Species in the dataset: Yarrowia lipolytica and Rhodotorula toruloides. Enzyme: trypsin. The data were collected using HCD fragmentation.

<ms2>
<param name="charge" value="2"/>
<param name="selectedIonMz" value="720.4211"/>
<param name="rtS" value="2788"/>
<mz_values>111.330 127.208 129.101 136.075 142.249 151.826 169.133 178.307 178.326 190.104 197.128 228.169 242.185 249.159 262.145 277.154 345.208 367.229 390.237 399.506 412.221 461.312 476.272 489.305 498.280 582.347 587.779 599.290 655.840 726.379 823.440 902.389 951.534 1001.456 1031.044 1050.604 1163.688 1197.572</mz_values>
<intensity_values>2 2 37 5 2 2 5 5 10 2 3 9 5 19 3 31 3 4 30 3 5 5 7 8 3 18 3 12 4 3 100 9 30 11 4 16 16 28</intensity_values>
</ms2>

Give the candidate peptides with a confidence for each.
YIIVKPEVVHSR - firm

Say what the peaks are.
136.075: imm. Y
228.169: VK internal
249.159: a2
277.154: b2
390.237: b3
412.221: y7²⁺
461.312: a4
476.272: y8²⁺
489.305: b4
498.280: y4
582.347: y10²⁺
726.379: y6
823.440: y7
951.534: y8
1050.604: y9
1163.688: y10

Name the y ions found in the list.
y4, y6, y7, y8, y9 and y10.